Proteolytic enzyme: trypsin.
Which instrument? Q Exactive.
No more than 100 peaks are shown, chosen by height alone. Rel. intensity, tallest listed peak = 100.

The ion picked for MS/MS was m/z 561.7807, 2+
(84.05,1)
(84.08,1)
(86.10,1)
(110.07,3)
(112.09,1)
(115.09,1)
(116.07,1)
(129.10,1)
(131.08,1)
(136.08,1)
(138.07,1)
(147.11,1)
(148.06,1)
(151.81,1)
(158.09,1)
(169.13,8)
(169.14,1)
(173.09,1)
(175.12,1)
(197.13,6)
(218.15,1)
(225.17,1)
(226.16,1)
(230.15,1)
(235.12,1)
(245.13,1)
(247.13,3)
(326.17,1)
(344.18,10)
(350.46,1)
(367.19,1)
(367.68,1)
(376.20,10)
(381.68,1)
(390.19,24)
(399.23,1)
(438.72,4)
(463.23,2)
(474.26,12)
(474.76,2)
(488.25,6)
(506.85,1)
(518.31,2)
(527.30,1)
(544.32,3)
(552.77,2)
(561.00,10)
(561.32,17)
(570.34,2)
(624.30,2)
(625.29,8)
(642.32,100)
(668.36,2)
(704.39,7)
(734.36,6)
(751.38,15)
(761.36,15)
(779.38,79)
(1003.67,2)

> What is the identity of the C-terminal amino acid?
Glutamate, symbol E.

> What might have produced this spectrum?
RLEAGDHPVE 99%

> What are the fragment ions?
mz,ion
148.06,y1
247.13,y2
344.18,y3
399.23,b3
527.30,b5
642.32,b6
779.38,b7
390.19,b7²⁺
438.72,b8²⁺
488.25,b9²⁺
326.17,y3-H2O
463.23,y4-H2O
624.30,b6-H2O
625.29,b6-NH3
381.68,b7-NH3²⁺
751.38,a7
552.77,precursor-H2O²⁺
169.13,internal PV-CO
197.13,internal PV
235.12,internal HP
84.05,immonium E-H2O
86.10,immonium L/I
110.07,immonium H
112.09,immonium R-NH3

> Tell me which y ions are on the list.
y1, y2 and y3.

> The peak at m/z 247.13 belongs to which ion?
The signal at m/z 247.13 is annotated y2: the last 2 residues (VE), charge 1+.